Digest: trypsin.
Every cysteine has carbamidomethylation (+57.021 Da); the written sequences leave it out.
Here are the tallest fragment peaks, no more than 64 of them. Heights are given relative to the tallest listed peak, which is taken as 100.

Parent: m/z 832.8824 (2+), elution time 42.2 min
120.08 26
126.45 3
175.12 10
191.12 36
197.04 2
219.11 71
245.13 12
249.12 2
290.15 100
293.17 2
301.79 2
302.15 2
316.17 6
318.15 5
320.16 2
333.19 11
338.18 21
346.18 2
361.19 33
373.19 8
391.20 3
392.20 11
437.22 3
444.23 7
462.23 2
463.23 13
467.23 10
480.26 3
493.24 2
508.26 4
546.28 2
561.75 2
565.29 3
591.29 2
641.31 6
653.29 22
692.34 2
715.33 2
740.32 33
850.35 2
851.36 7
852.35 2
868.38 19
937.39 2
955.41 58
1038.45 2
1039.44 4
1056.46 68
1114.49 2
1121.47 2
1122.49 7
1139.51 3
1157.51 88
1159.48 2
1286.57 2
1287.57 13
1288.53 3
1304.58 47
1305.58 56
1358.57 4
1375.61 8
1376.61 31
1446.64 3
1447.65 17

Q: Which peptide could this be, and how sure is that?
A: AFAAFTTSQSGEEYR
Posterior probability: 0.99

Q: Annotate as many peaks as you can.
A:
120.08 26 imm(F)
126.45 3 ?
175.12 10 y1
191.12 36 a2
197.04 2 ?
219.11 71 b2
245.13 12 ?
249.12 2 FT internal
290.15 100 b3
293.17 2 ?
301.79 2 ?
302.15 2 AFT-H2O internal
316.17 6 ?
318.15 5 ?
320.16 2 AFT internal
333.19 11 a4
338.18 21 y2
346.18 2 ?
361.19 33 b4
373.19 8 ?
391.20 3 ?
392.20 11 ?
437.22 3 FAAF internal
444.23 7 ?
462.23 2 ?
463.23 13 ?
467.23 10 y3
480.26 3 a5
493.24 2 ?
508.26 4 b5
546.28 2 ?
561.75 2 ?
565.29 3 ?
591.29 2 b6-H2O
641.31 6 ?
653.29 22 y5
692.34 2 b7-H2O
715.33 2 ?
740.32 33 y6
850.35 2 ?
851.36 7 y7-NH3
852.35 2 ?
868.38 19 y7
937.39 2 y8-H2O
955.41 58 y8
1038.45 2 y9-H2O
1039.44 4 y9-NH3
1056.46 68 y9
1114.49 2 ?
1121.47 2 ?
1122.49 7 ?
1139.51 3 y10-H2O
1157.51 88 y10
1159.48 2 ?
1286.57 2 y11-H2O
1287.57 13 ?
1288.53 3 ?
1304.58 47 y11
1305.58 56 y11 13C
1358.57 4 y12-NH3
1375.61 8 y12
1376.61 31 ?
1446.64 3 ?
1447.65 17 ?

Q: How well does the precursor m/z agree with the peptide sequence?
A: Since the calculated m/z is 832.8812, the error works out to +1.5 ppm.